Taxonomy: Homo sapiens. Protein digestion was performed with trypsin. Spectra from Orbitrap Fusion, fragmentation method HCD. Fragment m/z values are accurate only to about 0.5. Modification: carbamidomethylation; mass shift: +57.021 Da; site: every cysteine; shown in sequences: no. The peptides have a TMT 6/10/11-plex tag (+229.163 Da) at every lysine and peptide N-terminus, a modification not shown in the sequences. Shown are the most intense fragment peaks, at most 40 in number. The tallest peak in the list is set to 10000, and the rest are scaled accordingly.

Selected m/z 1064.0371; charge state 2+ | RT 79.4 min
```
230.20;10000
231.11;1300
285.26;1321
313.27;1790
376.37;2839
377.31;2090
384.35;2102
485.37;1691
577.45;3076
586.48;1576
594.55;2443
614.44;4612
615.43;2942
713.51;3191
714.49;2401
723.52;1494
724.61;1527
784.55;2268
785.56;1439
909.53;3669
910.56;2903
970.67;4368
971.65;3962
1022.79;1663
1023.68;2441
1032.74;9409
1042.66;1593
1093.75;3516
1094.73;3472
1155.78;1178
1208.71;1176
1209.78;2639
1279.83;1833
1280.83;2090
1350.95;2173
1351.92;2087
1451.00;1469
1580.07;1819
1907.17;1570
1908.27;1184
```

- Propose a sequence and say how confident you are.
  M(ox)ATEVAADALGEEW(diox)K
Conf.: 90%

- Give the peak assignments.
  376.37 is y1+ +K, 594.55 is y2+ +W(diox), 723.52 is y3+ +E, 909.53 is y5+ +GE, 1022.79 is y6+ +L, 1093.75 is y7+ +A, 1208.71 is y8+ +D, 1279.83 is y9+ +A, 1350.95 is y10+ +A, 577.45 is y2-NH3+, 1351.92 is y10+ M+1

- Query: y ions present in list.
  y1, y2, y3, y5, y6, y7, y8, y9 and y10.

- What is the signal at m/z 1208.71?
  The peak at m/z 1208.71 is the ion y8+, which here means the last 8 residues (DALGEEWK), charge 1+.